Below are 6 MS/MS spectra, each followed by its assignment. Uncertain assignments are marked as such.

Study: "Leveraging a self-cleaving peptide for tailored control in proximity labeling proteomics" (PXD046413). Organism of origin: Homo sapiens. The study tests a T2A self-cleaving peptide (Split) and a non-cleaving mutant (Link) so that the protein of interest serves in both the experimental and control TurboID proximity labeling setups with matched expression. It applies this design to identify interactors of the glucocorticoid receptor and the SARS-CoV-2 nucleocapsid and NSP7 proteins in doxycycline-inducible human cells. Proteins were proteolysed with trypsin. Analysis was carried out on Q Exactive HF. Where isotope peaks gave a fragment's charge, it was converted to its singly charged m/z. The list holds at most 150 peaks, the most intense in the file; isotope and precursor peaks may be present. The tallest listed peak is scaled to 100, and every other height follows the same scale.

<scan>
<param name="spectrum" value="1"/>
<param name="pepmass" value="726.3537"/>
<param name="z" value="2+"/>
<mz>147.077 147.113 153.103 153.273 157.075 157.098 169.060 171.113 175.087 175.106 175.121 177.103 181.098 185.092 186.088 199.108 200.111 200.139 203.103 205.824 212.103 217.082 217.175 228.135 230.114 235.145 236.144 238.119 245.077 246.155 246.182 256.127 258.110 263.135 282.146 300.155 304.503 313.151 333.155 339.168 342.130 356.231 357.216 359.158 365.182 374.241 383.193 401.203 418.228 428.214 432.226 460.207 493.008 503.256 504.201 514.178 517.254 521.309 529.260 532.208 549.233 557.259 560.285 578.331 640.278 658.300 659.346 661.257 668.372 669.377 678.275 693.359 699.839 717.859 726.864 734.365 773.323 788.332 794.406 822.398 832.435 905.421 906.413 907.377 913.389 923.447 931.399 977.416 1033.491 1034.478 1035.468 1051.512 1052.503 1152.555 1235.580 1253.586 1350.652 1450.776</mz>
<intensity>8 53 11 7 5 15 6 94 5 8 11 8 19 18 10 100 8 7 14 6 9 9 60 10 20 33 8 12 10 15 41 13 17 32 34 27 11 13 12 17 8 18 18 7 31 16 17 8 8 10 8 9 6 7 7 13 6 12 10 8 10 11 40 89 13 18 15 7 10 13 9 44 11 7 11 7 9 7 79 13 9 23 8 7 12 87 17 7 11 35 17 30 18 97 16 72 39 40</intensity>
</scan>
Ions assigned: y1 147.113, y2 246.182, y3 374.241, y4 521.309, y5 578.331, y6 693.359, y7 794.406, y8 923.447, y9 1051.512, y10 1152.555, y12 1350.652, b2 199.108, b3 300.155, b4 401.203, b5 529.260, b6 658.300, b9 931.399, y3-H2O 356.231, y3-NH3 357.216, y8-NH3 906.413, y9-H2O 1033.491, y9-NH3 1034.478, y9-H2O(2+) 517.254, y11-H2O 1235.580, b2-H2O 181.098, b3-H2O 282.146, b4-H2O 383.193, b9-H2O 913.389, a2 171.113, internal TT-CO 175.106, internal TT-H2O 185.092, internal QV-CO 200.139, internal TT 203.103, internal TQ-H2O 212.103, internal TD 217.082, internal QV 228.135, internal TQ 230.114, internal QE 258.110, internal GFQ 333.155, internal TQE 359.158, internal PTTQ 428.214, internal GFQV 432.226, internal TTQE 460.207, internal PTTQE 557.259, b2 isotope 200.111
Candidates, best first: {"TPTTQETDGFQVK": 0.99}
Formula: C62H98N16O24
Backbone bonds with an ion: 12 of 12
From protein: SWI/SNF-related matrix-associated actin-dependent regulator of chromatin subfamily D member 3 (SMARCD3, Q6STE5)
Protein positions: 229-241
Species: Homo sapiens
Residues whose order the peaks leave open: none

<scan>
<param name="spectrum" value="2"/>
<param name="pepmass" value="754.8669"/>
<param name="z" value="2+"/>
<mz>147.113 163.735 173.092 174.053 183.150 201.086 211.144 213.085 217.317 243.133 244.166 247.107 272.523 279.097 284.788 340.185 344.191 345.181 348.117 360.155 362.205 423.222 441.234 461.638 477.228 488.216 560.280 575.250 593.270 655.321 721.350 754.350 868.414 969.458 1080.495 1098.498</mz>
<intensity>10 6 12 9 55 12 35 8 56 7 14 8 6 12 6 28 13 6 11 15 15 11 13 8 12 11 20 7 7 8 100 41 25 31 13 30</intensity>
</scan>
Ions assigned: y1 147.113, y3 362.205, y4 477.228, y6 721.350, y7 868.414, y8 969.458, y9 1098.498, b2 201.086, y3-H2O 344.191, y3-NH3 345.181, y9-H2O 1080.495, a2 173.092, internal PL-CO 183.150, internal PL 211.144, internal LE 243.133, internal EPL 340.185, internal PFD 360.155, internal PLET 441.234, internal PFDQ 488.216
Candidates, best first: {"AEPLETFPFDQSK": 0.99}
Formula: C69H101N15O23
Backbone bonds with an ion: 8 of 12
From protein: Sulfide:quinone oxidoreductase, mitochondrial (SQOR, Q9Y6N5)
Protein positions: 397-409
Species: Homo sapiens
Residues whose order the peaks leave open: A1-E2, P3-L4, P8-F9, Q11-S12

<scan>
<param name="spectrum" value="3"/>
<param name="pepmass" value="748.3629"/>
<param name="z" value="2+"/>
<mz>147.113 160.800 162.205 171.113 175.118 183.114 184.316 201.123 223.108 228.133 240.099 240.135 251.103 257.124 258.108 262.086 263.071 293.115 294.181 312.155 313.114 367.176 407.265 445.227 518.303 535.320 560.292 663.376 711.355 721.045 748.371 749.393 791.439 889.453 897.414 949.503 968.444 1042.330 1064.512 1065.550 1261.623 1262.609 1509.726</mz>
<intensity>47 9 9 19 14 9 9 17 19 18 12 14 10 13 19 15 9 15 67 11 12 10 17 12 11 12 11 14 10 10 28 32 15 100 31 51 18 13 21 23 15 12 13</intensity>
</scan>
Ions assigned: y1 147.113, y2 294.181, y3 407.265, y4 535.320, y5 663.376, y6 791.439, y8 949.503, b2 171.113, b3 228.133, y4-NH3 518.303, y12-CH4SO 1261.623, internal GGM[Oxidation] 262.086
Candidates, best first: {"GIGGM[Oxidation]DGTQQQIFK": 0.99}
Formula: C63H102N18O22S
Backbone bonds with an ion: 9 of 13
From protein: FAST kinase domain-containing protein 1, mitochondrial (FASTKD1, Q53R41)
Protein positions: 692-705
Species: Homo sapiens
Residues whose order the peaks leave open: G1-I2, G4-D6, G7-T8

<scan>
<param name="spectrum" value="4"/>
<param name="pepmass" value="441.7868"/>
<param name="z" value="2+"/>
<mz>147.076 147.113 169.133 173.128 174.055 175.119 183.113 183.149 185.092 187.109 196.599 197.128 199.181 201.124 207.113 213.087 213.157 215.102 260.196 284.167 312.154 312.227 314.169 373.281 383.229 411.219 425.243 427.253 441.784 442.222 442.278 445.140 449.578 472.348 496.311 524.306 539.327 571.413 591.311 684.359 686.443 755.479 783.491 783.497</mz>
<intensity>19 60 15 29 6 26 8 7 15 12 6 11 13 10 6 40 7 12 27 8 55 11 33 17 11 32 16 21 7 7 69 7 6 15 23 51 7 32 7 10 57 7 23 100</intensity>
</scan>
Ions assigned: y1 147.113, y2 260.196, y3 373.281, y4 472.348, y5 571.413, y6 686.443, y7 783.497, b2 197.128, b3 312.154, b4 411.219, a2 169.133, a4 383.229, p(2+) 441.784, internal PD-CO 185.092, internal DV-CO 187.109, internal PD 213.087, internal VL 213.157, internal DV 215.102, internal VVL 312.227, internal DVV 314.169, internal DVVL 427.253, internal PDVVL 524.306
Candidates, best first: {"VPDVVLIK": 0.99}
Formula: C42H75N9O11
Backbone bonds with an ion: 7 of 7
From protein: 60S ribosomal export protein NMD3 (NMD3, Q96D46)
Protein positions: 398-405
Species: Homo sapiens
Residues whose order the peaks leave open: none

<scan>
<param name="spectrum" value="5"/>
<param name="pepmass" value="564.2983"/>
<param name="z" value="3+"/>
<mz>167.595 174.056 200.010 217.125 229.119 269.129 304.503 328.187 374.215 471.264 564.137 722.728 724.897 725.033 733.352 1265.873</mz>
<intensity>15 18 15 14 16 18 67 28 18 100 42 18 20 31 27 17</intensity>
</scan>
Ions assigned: y9(2+) 471.264, b1 174.056, b2-H2O 269.129
Candidates, best first: {"[Acetyl]-MLHQPTPGNRGLTAR": 0.60}

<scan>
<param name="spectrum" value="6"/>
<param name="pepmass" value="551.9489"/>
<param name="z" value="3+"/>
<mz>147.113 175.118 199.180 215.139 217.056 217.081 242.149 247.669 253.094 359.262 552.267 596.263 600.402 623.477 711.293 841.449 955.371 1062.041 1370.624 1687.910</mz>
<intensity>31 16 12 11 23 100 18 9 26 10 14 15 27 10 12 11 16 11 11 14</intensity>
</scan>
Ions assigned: y1 147.113, y3 359.262, y5 600.402, b2 253.094, b5 596.263, b6 711.293, b8 955.371
Candidates, best first: {"DHTLEDEDVIQIVK": 0.99}
Formula: C71H116N18O27
Backbone bonds with an ion: 7 of 13
From protein: Developmentally-regulated GTP-binding protein 1 (DRG1, Q9Y295)
Protein positions: 353-366
Species: Homo sapiens
Residues whose order the peaks leave open: D1-H2, T3-E5, E7-D8, I10-Q11, I12-V13